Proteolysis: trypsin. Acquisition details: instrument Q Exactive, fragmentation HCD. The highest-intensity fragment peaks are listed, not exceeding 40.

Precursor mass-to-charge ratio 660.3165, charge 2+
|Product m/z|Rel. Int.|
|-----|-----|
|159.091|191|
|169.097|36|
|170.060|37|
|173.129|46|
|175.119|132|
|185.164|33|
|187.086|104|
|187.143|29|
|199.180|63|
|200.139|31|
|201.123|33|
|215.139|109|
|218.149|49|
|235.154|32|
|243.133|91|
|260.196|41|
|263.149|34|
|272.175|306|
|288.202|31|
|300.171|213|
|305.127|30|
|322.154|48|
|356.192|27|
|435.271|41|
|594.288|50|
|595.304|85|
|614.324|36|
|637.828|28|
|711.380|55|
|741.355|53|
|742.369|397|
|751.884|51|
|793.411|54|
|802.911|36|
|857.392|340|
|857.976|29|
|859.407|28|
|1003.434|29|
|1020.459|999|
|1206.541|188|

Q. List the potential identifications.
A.
1) IWYDFC[+57.0215]FLR | 0.99

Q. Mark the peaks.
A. 175.119: y1, 288.202: y2, 435.271: y3, 595.304: y4, 742.369: y5, 857.392: y6, 1020.459: y7, 1206.541: y8, 300.171: b2, 1003.434: y7-NH3, 272.175: a2, 159.091: imm W

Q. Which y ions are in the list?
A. y1, y2, y3, y4, y5, y6, y7 and y8.

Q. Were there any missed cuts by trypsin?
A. It has none.

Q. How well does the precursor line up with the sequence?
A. Theoretical m/z 660.3157; mass error +1.2 ppm.

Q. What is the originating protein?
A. Cysteine-rich repeat secretory protein 55 (LOC104220447, A0A1U7VNZ3, Nicotiana sylvestris), residues 110 to 118; number of other genes with the same peptide: 2.